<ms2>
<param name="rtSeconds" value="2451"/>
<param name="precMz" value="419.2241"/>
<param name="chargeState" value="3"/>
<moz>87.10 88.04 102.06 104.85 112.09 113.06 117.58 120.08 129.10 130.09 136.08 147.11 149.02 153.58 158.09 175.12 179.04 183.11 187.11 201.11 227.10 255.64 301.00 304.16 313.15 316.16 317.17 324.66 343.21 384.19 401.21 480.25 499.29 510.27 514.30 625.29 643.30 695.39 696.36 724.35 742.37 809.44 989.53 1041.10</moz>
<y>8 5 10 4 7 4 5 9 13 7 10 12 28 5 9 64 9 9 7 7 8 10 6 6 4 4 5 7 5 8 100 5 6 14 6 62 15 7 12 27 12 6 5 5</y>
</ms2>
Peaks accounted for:
88.04 → immonium D
102.06 → a1
112.09 → immonium R-NH3
158.09 → y1-NH3
175.12 → y1
201.11 → y3^2+
227.10 → int. PE
255.64 → b4-H2O^2+
304.16 → y2
313.15 → b5-H2O^2+
384.19 → y3-NH3
401.21 → y3
499.29 → y8^2+
510.27 → b4-H2O
514.30 → y4
625.29 → b5-H2O
643.30 → b5
724.35 → b6-H2O
742.37 → b6
Best hit: EELRDVIPER [0.99]
PTMs: none
Formula: C53H90N16O19
Precursor error: -5.0 ppm
Explained intensity: 66%
Backbone bonds with an ion: 6 of 9
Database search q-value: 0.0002
Measured neutral mass: 1254.650 Da
Residues the ladder does not order: L3-D5

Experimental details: Origin (species): Nitrospira moscoviensis. Recorded for this sample: run type: fraction series; strain: M-1; genome: NZ_CP011801.1; material: cells; medium: NOB mineral salts medium with nitrite; setting: membrane bioreactor, steady state; extract: soluble protein fraction, high pH reversed-phase fractionated; fraction: high pH fraction 2. Proteins were digested with trypsin. Acquired on Q Exactive.